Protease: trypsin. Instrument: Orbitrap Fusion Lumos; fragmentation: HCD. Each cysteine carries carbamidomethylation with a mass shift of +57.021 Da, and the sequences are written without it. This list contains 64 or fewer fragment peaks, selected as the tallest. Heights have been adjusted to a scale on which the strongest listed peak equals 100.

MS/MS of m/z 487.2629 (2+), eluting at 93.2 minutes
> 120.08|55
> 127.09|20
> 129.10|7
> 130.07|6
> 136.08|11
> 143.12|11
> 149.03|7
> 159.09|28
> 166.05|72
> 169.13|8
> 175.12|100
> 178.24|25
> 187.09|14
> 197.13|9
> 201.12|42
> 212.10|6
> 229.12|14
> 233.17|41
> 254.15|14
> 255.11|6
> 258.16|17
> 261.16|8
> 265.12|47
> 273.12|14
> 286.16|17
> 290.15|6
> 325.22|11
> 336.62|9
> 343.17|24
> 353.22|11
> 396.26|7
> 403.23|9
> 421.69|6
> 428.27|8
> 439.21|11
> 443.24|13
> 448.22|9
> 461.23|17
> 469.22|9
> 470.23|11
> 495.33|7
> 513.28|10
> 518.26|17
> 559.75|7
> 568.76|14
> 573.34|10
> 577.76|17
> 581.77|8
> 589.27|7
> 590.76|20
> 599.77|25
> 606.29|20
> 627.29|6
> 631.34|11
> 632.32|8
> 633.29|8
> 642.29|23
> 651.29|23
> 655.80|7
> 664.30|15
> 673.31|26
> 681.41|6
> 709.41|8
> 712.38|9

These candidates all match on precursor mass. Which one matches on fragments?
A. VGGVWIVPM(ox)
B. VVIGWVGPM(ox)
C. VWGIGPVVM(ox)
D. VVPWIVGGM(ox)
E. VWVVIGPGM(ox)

VWGIGPVVM(ox), choice C.

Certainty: very high, 99%
Assigned peaks: y1 = 166.05 | y2 = 265.12 | y2-CH4SO = 201.12 | immonium W = 159.09 | b3 = 343.17 | b2 = 286.16 | y4 = 461.23 | y5 = 518.26 | a2 = 258.16 | int GPV = 254.15 | int GPVV = 353.22 | y6 = 631.34 | b5 = 513.28 | b7 = 709.41 | a7 = 681.41